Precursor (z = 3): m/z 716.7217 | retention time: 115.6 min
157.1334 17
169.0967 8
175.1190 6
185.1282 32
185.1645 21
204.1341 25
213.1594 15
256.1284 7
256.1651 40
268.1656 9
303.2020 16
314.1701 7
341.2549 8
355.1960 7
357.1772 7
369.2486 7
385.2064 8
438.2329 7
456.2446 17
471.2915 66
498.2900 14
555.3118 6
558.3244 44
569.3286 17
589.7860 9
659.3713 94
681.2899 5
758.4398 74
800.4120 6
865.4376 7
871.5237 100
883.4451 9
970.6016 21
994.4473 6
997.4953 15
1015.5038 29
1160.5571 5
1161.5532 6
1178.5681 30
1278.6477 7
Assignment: LAALEASGSTNYVLVTSPAVGK (near certain)
PTMs: none
Formula: C95H158N24O32
Calculated mass: 2147.1474 Da
Intensity explained: 89%
Bonds covered: 15 of 21
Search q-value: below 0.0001
Precursor neutral mass: 2147.143 Da
What each peak is: y9 at 871.5237, y7 at 659.3713, y8 at 758.4398, y5 at 471.2915, y6 at 558.3244, b3 at 256.1651, b2 at 185.1282, b12 at 1178.5681, b11 at 1015.5038, y2 at 204.1341, internal VL-CO at 185.1645, a2 at 157.1334, b6 at 569.3286, y3 at 303.2020, internal VL at 213.1594, b11-H2O at 997.4953, b5 at 498.2900, internal PAV at 268.1656, b10-H2O at 883.4451, internal PA at 169.0967, a4 at 341.2549, internal AALE at 385.2064, internal ALE at 314.1701, internal TSPA at 357.1772, b4 at 369.2486, internal SPA at 256.1284, internal SPAV at 355.1960, b9 at 800.4120, b12-H2O isotope at 1161.5532, b12-H2O at 1160.5571

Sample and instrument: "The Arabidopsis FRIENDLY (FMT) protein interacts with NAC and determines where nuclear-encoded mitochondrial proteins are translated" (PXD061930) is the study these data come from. The sample analysed here came from Arabidopsis thaliana. Conditions of this sample: material: seedlings; time: 8 days growth, 6 h biotin labelling; medium: liquid medium; extract: streptavidin-purified biotinylated proteins, on-bead trypsin digest. Digestion: trypsin. Acquisition instrument: Q Exactive Plus.